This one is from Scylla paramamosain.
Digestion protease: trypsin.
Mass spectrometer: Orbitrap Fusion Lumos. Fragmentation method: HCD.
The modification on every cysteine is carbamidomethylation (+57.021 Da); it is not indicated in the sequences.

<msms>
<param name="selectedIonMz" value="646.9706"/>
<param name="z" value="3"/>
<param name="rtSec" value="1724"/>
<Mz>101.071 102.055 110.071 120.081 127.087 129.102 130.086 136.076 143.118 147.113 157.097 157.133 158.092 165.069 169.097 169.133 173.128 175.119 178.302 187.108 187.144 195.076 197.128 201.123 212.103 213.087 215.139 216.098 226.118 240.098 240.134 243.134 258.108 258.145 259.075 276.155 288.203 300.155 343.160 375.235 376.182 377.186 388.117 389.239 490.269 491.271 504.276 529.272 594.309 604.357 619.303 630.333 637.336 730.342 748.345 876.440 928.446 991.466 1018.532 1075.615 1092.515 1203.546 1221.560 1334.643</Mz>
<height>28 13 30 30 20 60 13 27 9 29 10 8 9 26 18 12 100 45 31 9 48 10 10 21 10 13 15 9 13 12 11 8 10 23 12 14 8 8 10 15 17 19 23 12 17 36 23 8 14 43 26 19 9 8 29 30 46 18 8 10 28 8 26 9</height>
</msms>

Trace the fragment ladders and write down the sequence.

The precursor ion at m/z 646.9706 carries charge 3+, so its neutral mass is 1937.890 Da.

We read the y series from the C-terminus, starting from water plus a proton (19.018):
y1 175.119: +156.101 = R
y2 288.203: +113.084 = L/I
y3 375.235: +87.032 = S
y4 504.276: +129.041 = E
y5 619.303: +115.027 = D
y6 748.345: +129.042 = E
y7 876.440: +128.095 = K
y8 991.466: +115.026 = D
y9 1092.515: +101.049 = T
y10 1221.560: +129.045 = E
y11 1334.643: +113.083 = L/I
Spacing between the final y ion and MH+: 604.25 = a gap that this step does not resolve

The steps fix <gap 604.25>LETDKEDESLR, where a mass stands for residues that they leave open. Mass does not tell L from I, so L stands for either.

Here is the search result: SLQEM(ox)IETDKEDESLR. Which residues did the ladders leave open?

SLQEM(ox) weighs 604.253, for the gap of 604.25.
The peptide's calculated mass is 1937.889 Da.

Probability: 99%
Matched peaks:
101.071	immonium Q
102.055	immonium E
158.092	y1-NH3
173.128	a2
175.119	y1
201.123	b2
288.203	y2
375.235	y3
504.276	y4
619.303	y5
730.342	y6-H2O
748.345	y6
876.440	y7
991.466	y8
1092.515	y9
1203.546	y10-H2O
1221.560	y10
1334.643	y11